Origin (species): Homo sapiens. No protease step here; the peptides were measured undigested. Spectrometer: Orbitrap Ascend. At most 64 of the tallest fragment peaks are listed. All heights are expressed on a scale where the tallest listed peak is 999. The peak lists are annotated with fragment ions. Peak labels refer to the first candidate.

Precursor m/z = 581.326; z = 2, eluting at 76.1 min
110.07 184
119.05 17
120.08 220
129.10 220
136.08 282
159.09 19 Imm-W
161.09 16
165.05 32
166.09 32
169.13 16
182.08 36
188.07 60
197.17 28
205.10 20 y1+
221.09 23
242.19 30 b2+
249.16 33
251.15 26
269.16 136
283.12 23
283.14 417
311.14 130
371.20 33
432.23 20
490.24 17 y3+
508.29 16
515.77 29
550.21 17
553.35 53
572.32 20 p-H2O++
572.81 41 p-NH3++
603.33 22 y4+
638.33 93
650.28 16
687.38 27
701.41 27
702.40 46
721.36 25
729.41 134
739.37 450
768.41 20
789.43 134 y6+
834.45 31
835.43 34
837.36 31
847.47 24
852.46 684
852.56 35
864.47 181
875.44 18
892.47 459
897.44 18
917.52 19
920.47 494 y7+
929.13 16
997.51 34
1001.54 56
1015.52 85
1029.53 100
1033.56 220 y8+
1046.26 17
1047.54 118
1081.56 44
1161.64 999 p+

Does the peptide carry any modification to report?
No modification to report.

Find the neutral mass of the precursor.
Using (m/z − 1.00728) × 2, the mass is 1160.637 Da.

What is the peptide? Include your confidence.
KIMSVIREW
Certainty: very strong
Looks chimeric with: FYITSRTQF, charge 2, m/z 581.80; its peaks: 166.09 y1+; 311.14 b2+; 638.33 y5+; 739.37 y6+; 768.41 b6+; 852.46 y7+; 997.51 b8+; 1015.52 y8+